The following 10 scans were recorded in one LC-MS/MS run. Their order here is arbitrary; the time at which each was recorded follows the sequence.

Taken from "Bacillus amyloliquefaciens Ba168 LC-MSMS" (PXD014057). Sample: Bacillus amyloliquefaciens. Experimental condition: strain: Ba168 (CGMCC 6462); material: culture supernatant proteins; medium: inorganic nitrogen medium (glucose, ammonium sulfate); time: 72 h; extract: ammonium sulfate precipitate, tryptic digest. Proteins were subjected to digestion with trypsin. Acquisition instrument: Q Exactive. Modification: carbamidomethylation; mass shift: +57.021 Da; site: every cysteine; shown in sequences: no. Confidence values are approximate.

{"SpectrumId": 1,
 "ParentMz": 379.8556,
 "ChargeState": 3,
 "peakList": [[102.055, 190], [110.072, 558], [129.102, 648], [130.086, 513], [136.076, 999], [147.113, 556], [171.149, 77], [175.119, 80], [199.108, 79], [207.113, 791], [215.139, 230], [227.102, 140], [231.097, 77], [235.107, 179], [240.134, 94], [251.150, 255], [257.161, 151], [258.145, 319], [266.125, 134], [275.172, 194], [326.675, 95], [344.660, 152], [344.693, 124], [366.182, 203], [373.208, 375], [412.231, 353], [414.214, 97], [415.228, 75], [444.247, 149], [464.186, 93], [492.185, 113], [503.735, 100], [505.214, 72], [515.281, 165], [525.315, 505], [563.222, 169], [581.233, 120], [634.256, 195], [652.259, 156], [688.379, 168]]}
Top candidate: LEENHAAPEK [high]
Fragment annotation: {"y1": 147.113, "y3": 373.208, "y4": 444.247, "y5": 515.281, "y5++": 258.145, "y6++": 326.675, "y1-H2O": 129.102, "y1-NH3": 130.086, "y9-H2O++": 503.735, "a2": 215.139, "int. AAP": 240.134, "immonium E": 102.055, "immonium H": 110.072}
Elution time: 13.9 minutes

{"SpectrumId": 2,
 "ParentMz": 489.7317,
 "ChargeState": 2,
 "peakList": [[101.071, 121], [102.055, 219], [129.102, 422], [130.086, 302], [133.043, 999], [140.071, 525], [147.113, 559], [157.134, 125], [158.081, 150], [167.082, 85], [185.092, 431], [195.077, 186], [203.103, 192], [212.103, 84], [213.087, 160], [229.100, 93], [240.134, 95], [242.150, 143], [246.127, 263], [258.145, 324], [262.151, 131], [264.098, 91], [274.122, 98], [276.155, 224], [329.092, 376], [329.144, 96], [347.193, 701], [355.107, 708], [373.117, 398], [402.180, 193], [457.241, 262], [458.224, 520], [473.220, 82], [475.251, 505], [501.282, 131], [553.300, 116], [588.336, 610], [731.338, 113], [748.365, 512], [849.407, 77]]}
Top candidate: ETCLQAEK [high]
Fragment annotation: {"y1": 147.113, "y2": 276.155, "y3": 347.193, "y4": 475.251, "y5": 588.336, "y6": 748.365, "y7": 849.407, "y1-H2O": 129.102, "y1-NH3": 130.086, "y2-H2O": 258.145, "y4-H2O": 457.241, "y4-NH3": 458.224, "y6-NH3": 731.338, "b2-H2O": 213.087, "b3-H2O": 373.117, "a1": 102.055, "a2": 203.103, "int. LQ": 242.150, "int. CL-CO": 246.127, "int. CL": 274.122, "int. QAE": 329.144, "int. CLQ": 402.180, "int. CLQA": 473.220, "immonium Q": 101.071, "immonium C(cam)": 133.043}
Elution time: 16.8 minutes

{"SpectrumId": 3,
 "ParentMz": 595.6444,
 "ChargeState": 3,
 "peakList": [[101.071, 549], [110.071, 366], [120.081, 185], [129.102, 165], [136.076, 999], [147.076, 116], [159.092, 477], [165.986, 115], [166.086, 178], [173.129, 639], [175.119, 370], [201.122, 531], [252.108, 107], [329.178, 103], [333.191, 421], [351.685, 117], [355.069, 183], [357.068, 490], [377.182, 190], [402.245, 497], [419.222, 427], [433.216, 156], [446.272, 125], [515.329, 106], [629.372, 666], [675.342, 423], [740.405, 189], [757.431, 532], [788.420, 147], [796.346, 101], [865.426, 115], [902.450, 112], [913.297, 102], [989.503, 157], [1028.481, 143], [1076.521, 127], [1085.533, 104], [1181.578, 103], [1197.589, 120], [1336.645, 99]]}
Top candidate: VTIHHNYYQNIVQR [high]
Fragment annotation: {"y1": 175.119, "y3": 402.245, "y4": 515.329, "y5": 629.372, "y6": 757.431, "y9": 1197.589, "b2": 201.122, "b6++": 351.685, "b7": 865.426, "b7++": 433.216, "b8": 1028.481, "y6-NH3": 740.405, "a2": 173.129, "int. HN": 252.108, "immonium Q": 101.071, "immonium H": 110.071, "immonium Y": 136.076}
Elution time: 37.8 minutes

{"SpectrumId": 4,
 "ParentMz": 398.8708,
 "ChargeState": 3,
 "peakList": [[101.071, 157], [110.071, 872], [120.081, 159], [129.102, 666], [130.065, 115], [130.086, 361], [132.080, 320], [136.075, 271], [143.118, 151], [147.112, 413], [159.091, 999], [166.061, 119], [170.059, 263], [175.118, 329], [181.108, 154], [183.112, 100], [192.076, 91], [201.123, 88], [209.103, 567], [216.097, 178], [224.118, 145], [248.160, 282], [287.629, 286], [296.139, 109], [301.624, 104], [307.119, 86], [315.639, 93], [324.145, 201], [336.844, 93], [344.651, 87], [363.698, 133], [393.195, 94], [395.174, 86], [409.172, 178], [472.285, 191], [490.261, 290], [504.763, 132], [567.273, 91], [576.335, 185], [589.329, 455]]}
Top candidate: WHASHSQITK [high]
Fragment annotation: {"y1": 147.112, "y2": 248.160, "y5": 576.335, "y9++": 504.763, "y9+++": 336.844, "b2": 324.145, "y1-H2O": 129.102, "y1-NH3": 130.086, "b6-H2O++": 344.651, "b7-NH3++": 409.172, "prec-NH3+++": 393.195, "int. HA-CO": 181.108, "int. HA": 209.103, "int. SQ": 216.097, "immonium Q": 101.071, "immonium H": 110.071, "immonium W": 159.091}
Elution time: 16.6 minutes

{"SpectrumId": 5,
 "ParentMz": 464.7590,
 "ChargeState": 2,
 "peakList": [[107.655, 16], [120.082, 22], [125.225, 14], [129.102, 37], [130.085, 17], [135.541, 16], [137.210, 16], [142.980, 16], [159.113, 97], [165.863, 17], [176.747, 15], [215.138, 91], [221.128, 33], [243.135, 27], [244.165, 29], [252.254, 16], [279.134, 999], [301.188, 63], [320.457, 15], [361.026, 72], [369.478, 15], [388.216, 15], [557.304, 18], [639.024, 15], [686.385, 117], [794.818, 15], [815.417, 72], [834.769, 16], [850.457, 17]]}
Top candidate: IEANLSGPK [high]
Fragment annotation: {"y2": 244.165, "y3": 301.188, "y4": 388.216, "y7": 686.385, "y8": 815.417, "b2": 243.135, "y1-H2O": 129.102, "y1-NH3": 130.085, "a2": 215.138}
Elution time: 26.5 minutes

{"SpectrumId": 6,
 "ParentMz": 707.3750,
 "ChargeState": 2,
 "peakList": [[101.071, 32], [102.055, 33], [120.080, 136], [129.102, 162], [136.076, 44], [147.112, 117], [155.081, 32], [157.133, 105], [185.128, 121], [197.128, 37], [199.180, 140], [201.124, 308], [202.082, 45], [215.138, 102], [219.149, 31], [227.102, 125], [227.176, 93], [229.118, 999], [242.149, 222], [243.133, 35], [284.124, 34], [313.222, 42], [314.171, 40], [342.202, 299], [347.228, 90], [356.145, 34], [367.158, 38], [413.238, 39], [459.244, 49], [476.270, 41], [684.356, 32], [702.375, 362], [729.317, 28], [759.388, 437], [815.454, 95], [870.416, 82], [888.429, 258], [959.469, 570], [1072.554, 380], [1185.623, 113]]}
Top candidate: VEILAEGPEESLK [high]
Fragment annotation: {"y1": 147.112, "y3": 347.228, "y4": 476.270, "y7": 759.388, "y8": 888.429, "y9": 959.469, "y10": 1072.554, "y11": 1185.623, "b2": 229.118, "b3": 342.202, "y1-H2O": 129.102, "y4-NH3": 459.244, "y6-H2O": 684.356, "y8-H2O": 870.416, "a2": 201.124, "int. GP": 155.081, "int. LA-CO": 157.133, "int. LA": 185.128, "int. IL-CO": 199.180, "int. EI-CO": 215.138, "int. PE": 227.102, "int. IL": 227.176, "int. EI": 243.133, "int. EGP": 284.124, "int. LAE": 314.171, "int. PEE": 356.145, "immonium E": 102.055}
Elution time: 51.6 minutes

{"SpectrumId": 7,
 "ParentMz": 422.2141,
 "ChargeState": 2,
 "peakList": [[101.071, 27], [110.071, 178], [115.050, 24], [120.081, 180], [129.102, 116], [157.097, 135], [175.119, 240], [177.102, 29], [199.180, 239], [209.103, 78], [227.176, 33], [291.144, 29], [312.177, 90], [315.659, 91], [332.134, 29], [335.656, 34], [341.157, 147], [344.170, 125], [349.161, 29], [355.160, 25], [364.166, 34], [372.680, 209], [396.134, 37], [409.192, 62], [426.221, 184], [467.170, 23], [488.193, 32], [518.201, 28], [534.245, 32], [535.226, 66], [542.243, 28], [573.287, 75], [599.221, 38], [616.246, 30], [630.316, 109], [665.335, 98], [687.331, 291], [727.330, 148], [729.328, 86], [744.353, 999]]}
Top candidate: VGGGFNHR [high]
Fragment annotation: {"y1": 175.119, "y2": 312.177, "y3": 426.221, "y4": 573.287, "y5": 630.316, "y5++": 315.659, "y6": 687.331, "y6++": 344.170, "y7": 744.353, "y7++": 372.680, "b2": 157.097, "y3-NH3": 409.192, "y6-NH3++": 335.656, "y7-NH3": 727.330, "y7-NH3++": 364.166, "a2": 129.102, "int. GG": 115.050, "immonium H": 110.071, "immonium F": 120.081}
Elution time: 14.7 minutes

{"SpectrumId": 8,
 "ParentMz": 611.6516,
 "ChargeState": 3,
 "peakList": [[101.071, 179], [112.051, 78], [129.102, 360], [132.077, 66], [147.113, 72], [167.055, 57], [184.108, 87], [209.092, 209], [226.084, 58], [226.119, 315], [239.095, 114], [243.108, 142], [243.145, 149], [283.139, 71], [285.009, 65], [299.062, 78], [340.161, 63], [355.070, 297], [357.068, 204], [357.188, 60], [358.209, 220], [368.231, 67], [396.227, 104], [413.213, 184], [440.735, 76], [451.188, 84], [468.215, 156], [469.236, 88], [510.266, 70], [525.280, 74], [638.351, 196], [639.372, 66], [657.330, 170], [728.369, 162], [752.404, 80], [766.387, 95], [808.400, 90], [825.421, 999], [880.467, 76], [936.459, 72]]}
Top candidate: NKPQGINQQPAGNQPNK [high]
Fragment annotation: {"y1": 147.113, "y3": 358.209, "y6": 657.330, "y7": 728.369, "y8": 825.421, "y8++": 413.213, "b2": 243.145, "b5": 525.280, "b7": 752.404, "b8": 880.467, "b8++": 440.735, "y1-H2O": 129.102, "y4-NH3": 469.236, "y8-NH3": 808.400, "y9-NH3": 936.459, "b2-NH3": 226.119, "int. NQ": 243.108, "int. PQG": 283.139, "int. NQP": 340.161, "int. PQGI": 396.227, "int. PQGIN": 510.266, "immonium Q": 101.071}
Elution time: 15.4 minutes

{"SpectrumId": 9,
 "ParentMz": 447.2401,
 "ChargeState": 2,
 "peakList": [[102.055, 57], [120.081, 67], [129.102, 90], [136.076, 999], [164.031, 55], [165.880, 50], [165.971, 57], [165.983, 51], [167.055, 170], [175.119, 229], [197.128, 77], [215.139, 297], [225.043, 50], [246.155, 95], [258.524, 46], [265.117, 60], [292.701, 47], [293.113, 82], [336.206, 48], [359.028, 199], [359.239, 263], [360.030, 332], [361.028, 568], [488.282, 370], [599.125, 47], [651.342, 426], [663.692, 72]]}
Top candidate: ELYELAR [high]
Fragment annotation: {"y1": 175.119, "y2": 246.155, "y3": 359.239, "y4": 488.282, "y5": 651.342, "a1": 102.055, "a2": 215.139, "int. YE-CO": 265.117, "int. YE": 293.113, "immonium Y": 136.076}
Elution time: 40.5 minutes

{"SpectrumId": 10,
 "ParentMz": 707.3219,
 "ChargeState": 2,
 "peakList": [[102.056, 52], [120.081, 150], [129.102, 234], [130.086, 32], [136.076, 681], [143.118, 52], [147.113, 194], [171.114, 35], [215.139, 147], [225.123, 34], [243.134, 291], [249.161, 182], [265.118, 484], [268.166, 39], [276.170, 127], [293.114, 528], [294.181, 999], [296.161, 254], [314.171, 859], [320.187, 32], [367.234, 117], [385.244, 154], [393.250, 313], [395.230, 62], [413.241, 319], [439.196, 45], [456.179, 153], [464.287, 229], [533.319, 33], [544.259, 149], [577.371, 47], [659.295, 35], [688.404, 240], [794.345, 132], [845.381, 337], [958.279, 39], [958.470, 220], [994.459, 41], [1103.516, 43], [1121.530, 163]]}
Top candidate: YEYISVDHMEK [high]
Fragment annotation: {"y1": 147.113, "y4": 544.259, "y5": 659.295, "y7": 845.381, "y8": 958.470, "y9": 1121.530, "b2": 293.114, "b3": 456.179, "y1-H2O": 129.102, "y1-NH3": 130.086, "y9-H2O": 1103.516, "a2": 265.118, "int. SVDH": 439.196, "immonium E": 102.056, "immonium Y": 136.076}
Elution time: 42.2 minutes